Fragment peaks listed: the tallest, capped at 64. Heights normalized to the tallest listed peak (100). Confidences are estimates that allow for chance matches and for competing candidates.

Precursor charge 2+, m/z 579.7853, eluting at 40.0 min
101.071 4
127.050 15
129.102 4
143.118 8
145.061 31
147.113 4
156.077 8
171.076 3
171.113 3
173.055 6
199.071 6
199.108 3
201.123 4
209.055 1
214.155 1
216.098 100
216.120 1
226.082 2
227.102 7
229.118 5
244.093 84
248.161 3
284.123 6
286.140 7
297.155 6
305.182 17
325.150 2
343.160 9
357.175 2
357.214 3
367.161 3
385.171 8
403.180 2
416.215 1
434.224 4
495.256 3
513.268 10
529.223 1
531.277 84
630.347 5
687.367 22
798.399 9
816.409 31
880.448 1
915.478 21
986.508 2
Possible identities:
#1 [+57.0215]-DAVEGVPEGTK, probability 75%
#2 D[+57.0215]AVEGVPEGTK, probability 10%
Same sequence; the site is what is uncertain.
Peak labels under the best match:
101.071 4 ?
127.050 15 ?
129.102 4 y1-18
143.118 8 AV-28 internal
145.061 31 a1
147.113 4 y1
156.077 8 ?
171.076 3 ?
171.113 3 AV internal
173.055 6 b1
199.071 6 ?
199.108 3 PE-28 internal
201.123 4 VE-28 internal
209.055 1 ?
214.155 1 ?
216.098 100 a2
216.120 1 ?
226.082 2 b2-18
227.102 7 PE internal
229.118 5 VE internal
244.093 84 b2
248.161 3 y2
284.123 6 PEG internal
286.140 7 VEG internal
297.155 6 ?
305.182 17 y3
325.150 2 b3-18
343.160 9 b3
357.175 2 AVEG internal
357.214 3 ?
367.161 3 ?
385.171 8 PEGT internal
403.180 2 ?
416.215 1 y4-18
434.224 4 y4
495.256 3 ?
513.268 10 y5-18
529.223 1 b5
531.277 84 y5
630.347 5 y6
687.367 22 y7
798.399 9 y8-18
816.409 31 y8
880.448 1 ?
915.478 21 y9
986.508 2 y10

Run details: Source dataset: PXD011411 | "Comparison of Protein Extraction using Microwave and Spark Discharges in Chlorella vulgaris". The origin of the sample is Chlorella vulgaris. The study compares protein extraction from the green alga Chlorella vulgaris by classical microwave treatment and by a self-developed spark discharge (plasma), and looks at protein modifications to judge which method is gentler. Proteins were recovered from the supernatant and the pellet, processed either directly after treatment or after 2 h incubation on ice. Conditions of this sample: material: whole cells; treatment: spark discharge; extract: pellet; time: directly processed. Digestion enzyme: trypsin. Measured on Q Exactive (HCD).